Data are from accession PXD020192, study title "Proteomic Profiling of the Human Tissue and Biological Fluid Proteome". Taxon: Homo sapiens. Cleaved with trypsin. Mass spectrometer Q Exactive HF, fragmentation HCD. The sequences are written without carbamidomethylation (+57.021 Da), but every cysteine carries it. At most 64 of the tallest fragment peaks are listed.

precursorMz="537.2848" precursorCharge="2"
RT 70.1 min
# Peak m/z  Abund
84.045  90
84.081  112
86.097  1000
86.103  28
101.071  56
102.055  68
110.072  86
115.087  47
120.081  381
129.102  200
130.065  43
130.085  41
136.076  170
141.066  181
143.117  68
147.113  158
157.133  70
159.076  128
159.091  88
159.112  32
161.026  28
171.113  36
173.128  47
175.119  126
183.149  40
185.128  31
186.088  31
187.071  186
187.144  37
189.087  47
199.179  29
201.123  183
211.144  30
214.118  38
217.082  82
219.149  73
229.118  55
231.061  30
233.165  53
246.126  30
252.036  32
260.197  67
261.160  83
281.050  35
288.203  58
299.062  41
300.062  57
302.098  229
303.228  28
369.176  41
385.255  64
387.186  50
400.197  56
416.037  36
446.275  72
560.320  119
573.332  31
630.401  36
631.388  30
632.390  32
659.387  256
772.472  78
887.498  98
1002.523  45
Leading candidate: ADDIVNWLK (0.99)
Modified residues: none; Chemical formula: C49H76N12O15; Monoisotopic mass: 1072.5553 Da; Error: -0.2 ppm; Matched intensity: 55%; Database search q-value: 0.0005; Specificity: one end was not made by the enzyme
Explained peaks:
imm L/I: 86.10
y5: 659.39
b3: 302.10
y1-H2O: 129.10
b2: 187.07
internal-DI-CO: 201.12
y1: 147.11
a2: 159.08
y4: 560.32
imm K-NH3: 84.08
y7: 887.50
imm W: 159.09
y6: 772.47
y3: 446.28
y2: 260.20
internal-VNW: 400.20
internal-DI: 229.12
y8: 1002.52
y1-NH3: 130.09
internal-VN: 214.12
internal-DD: 231.06